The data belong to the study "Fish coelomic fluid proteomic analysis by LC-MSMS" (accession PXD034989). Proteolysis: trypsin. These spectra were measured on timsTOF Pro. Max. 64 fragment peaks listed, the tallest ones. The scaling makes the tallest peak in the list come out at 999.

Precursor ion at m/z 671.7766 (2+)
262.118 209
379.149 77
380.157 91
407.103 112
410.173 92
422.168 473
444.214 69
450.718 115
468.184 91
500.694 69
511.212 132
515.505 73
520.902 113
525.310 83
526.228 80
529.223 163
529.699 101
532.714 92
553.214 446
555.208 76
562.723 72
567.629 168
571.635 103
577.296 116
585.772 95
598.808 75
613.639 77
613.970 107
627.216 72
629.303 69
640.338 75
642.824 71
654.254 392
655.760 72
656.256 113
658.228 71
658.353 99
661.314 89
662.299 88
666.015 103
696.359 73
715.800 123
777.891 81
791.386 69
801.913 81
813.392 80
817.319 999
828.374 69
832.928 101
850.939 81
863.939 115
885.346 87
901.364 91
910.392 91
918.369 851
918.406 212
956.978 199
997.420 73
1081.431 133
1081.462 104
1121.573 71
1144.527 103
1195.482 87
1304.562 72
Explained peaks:
- 422.168: y3 +C[Carbamidomethyl]DK
- 553.214: y4 +M
- 654.254: y5 +T
- 817.319: y6 +Y
- 918.369: y7 +T
- 1195.482: y9 +NY
- 262.118: b2 +FN
- 526.228: b4 +YT
- 532.714: y8-NH3^2
- 407.103: internal MC[Carbamidomethyl]D
Likeliest peptide: FNYTYTMC[Carbamidomethyl]DK, very strong
Chemical formula: C59H83N13O19S2 | Error: +1.3 ppm | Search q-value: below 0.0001 | Protein: Uncharacterized protein LOC113098320 (LOC113098320, A0A6P6PEP1) | Location: 252-261